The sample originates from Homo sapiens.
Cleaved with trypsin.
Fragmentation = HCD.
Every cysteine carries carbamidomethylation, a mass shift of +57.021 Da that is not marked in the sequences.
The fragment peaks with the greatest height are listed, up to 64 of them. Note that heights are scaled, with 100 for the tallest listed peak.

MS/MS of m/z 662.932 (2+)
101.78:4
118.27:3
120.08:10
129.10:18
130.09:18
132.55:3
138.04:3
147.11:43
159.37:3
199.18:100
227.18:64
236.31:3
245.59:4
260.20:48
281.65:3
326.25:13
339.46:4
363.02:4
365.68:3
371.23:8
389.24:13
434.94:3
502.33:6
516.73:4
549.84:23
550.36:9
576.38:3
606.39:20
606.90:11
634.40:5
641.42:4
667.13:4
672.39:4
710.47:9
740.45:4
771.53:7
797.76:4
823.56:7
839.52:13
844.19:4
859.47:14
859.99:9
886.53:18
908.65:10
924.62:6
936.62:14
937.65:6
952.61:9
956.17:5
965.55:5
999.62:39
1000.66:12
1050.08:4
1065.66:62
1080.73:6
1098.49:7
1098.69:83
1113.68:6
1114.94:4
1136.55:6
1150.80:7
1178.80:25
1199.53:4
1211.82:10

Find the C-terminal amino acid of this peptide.
It is lysine (K).

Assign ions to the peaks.
129.10,y1-H2O
130.09,y1-NH3
147.11,y1
199.18,a2
227.18,b2
260.20,y2
326.25,b3
371.23,y3-H2O
389.24,y3
549.84,y9^2
606.39,y10^2
886.53,y7
936.62,b8
999.62,y8
1065.66,b9
1098.69,y9

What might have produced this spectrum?
#1 LIVLDRLIELK, probability 99%